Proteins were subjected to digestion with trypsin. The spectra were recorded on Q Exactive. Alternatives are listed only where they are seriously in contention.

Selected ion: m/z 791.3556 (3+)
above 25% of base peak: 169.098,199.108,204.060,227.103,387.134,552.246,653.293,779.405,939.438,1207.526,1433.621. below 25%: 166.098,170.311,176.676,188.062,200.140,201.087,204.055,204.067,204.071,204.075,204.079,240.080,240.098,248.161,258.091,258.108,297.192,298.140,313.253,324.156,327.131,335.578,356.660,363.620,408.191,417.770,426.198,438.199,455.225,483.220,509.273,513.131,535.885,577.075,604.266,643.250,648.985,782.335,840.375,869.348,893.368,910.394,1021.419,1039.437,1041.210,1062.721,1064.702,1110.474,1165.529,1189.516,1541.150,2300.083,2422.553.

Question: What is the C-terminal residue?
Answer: Lysine, K.

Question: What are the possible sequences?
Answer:
* PAKPDNGVC[Carbamidomethyl]PEPAEQETGSC[Carbamidomethyl]TK: 0.99

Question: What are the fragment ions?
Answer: b2 169.10 | PE-28 internal 199.11 | AK internal 200.14 | AE internal 201.09 | PE internal 227.10 | EQ-18 internal 240.10 | y2 248.16 | C[Carbamidomethyl]P internal 258.09 | EQ internal 258.11 | b3 297.19 | EPA internal 298.14 | PEP internal 324.16 | PDN internal 327.13 | C[Carbamidomethyl]PE internal 387.13 | y3 408.19 | PAEQ internal 426.20 | KPDN internal 455.23 | PDNGV internal 483.22 | b5 509.27 | y5 552.25 | y11^2+ 604.27 | PDNGVC[Carbamidomethyl] internal 643.25 | y6 653.29 | b8 779.41 | y7 782.34 | y8-17 893.37 | y8 910.39 | b9 939.44 | y9-18 1021.42 | y9 1039.44 | y10 1110.47 | b11 1165.53 | y11-18 1189.52 | y11 1207.53 | y13 1433.62

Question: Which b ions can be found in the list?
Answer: b2, b3, b5, b8, b9 and b11.

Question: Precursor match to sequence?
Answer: Calculated m/z 791.3546 implies an error of +1.2 ppm.